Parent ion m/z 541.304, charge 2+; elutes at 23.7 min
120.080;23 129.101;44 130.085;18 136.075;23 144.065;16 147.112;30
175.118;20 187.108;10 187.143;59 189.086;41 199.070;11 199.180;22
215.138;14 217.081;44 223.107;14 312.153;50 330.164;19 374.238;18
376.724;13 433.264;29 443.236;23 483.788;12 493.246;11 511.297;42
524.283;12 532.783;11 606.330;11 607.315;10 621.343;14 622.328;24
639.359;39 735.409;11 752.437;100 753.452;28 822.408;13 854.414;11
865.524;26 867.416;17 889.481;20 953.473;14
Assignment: DTILQHNLK
How sure: confident, 99%
Molecular formula: C47H80N14O15 | Theoretical neutral mass: 1080.5928 Da | Protein: Guanine nucleotide-binding protein subunit alpha (egl-30, G5EGU1) | Species: Caenorhabditis elegans
Peak identities: 752.437 = y6; 187.143 = int. TI-CO; 312.153 = b3-H2O; 217.081 = b2; 129.101 = y1-H2O; 511.297 = y4; 189.086 = a2; 639.359 = y5; 147.112 = y1; 433.264 = y7²⁺; 865.524 = y7; 622.328 = y5-NH3; 330.164 = b3; 130.085 = y1-NH3; 374.238 = y3; 215.138 = int. TI; 822.408 = b7; 376.724 = y6²⁺; 483.788 = y8²⁺; 532.783 = precursor-NH3²⁺; 493.246 = int. LQHN; 735.409 = y6-NH3; 199.070 = b2-H2O

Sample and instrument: Source species: Caenorhabditis elegans. The protease used was trypsin. Acquired on Orbitrap Exploris 480 with HCD.